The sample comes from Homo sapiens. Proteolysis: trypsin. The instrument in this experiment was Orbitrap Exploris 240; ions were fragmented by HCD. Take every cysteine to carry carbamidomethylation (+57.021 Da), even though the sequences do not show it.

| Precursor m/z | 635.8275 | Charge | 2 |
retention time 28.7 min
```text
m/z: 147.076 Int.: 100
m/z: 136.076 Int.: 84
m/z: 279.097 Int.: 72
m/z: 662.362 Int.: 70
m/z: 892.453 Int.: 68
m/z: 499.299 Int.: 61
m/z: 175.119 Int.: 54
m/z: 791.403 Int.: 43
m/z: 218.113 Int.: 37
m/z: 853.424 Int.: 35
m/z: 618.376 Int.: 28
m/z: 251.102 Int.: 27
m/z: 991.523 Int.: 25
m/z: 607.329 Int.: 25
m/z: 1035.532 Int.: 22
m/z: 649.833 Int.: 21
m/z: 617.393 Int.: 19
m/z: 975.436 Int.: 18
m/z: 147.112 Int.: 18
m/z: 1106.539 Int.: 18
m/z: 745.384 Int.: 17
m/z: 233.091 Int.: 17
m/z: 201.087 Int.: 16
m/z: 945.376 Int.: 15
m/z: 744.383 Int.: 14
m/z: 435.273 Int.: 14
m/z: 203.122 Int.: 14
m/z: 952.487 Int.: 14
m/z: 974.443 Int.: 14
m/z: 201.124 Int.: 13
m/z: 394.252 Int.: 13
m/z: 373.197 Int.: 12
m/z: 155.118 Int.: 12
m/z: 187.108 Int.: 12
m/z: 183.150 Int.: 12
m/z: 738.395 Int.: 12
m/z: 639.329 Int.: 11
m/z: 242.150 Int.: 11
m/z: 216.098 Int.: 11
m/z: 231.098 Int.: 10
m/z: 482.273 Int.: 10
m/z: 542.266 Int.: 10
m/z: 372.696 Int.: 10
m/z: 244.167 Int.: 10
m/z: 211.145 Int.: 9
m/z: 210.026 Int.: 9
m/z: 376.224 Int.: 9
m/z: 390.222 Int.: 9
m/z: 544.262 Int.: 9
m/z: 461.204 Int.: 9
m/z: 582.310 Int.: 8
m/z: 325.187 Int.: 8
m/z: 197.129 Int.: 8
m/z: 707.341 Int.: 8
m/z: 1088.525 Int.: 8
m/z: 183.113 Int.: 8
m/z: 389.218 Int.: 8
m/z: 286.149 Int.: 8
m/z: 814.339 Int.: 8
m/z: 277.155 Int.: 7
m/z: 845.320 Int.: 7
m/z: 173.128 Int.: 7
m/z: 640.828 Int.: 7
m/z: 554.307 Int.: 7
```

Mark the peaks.
147.076: y1
218.113: y2
582.310: b5
639.329: b6
738.395: b7
853.424: b8
952.487: b9
201.087: y2-NH3
1035.532: b10-H2O
203.122: a2

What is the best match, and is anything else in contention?
VMITHGVDVTAQ (confidence 0.99)

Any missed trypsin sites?
Missed sites: 0.

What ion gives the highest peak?
Identity of m/z 147.076: y1 - the last residue (Q), charge 1+.

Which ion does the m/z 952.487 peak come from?
That peak, m/z 952.487, is b9: the first 9 residues (VMITHGVDV), charge 1+.

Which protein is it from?
Ankycorbin (RAI14, Q9P0K7), residues 71 to 82.